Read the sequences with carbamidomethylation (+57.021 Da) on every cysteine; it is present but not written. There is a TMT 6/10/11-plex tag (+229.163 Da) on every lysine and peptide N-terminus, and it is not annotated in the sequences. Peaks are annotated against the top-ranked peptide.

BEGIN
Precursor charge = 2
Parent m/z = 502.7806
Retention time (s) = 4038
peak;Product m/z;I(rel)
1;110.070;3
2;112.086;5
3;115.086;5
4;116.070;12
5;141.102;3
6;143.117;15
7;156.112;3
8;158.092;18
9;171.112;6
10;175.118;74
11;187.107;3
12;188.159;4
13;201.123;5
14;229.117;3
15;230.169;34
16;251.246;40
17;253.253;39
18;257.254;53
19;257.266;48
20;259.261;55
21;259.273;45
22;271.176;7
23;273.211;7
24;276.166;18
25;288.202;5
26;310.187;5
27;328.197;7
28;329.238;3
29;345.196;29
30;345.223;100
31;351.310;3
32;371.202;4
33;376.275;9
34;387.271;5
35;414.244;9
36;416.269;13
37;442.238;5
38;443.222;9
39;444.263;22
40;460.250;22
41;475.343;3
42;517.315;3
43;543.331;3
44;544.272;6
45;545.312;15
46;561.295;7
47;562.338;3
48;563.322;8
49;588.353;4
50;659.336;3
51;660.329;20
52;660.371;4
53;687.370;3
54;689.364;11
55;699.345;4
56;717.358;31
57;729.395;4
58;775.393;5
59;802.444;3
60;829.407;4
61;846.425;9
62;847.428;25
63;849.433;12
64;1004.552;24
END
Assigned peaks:
112.09 imm. R-NH3
143.12 internal GI-CO
158.09 y1-NH3
171.11 internal GI
175.12 y1
201.12 internal VT
230.17 whole tag
271.18 y2-NH3
288.20 y2
328.20 y3-NH3
345.20 b1
345.22 y3
416.27 a2
442.24 y4-H2O
443.22 y4-NH3
444.26 b2
460.25 y4
517.32 a3
544.27 y5-NH3
545.31 b3
561.30 y5
660.37 y6
689.36 a5
699.35 b5-H2O
717.36 b5
1004.55 precursor
Peptide call: DVTDGIR - near certain, 99%
Molecular formula: C39[13C]4H74N11[15N]O15
Calculated mass: 1003.5501 Da
Error: -3.4 ppm
Bonds covered: 6 of 6
Protein's organism: Mytilus galloprovincialis
Observed mass: 1003.547 Da
Residues the ladder does not order: none

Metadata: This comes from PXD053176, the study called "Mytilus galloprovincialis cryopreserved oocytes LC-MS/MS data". The sample material stems from Mytilus galloprovincialis. Experimental condition: material: oocytes; multiplexed conditions: seawater control, DMSO 1.5 M, ethylene glycol 1.5 M, each cryoprotectant with flash freezing or monitored slow freezing; fraction: 1. Digestion was done with trypsin. Spectra from LTQ Orbitrap Elite.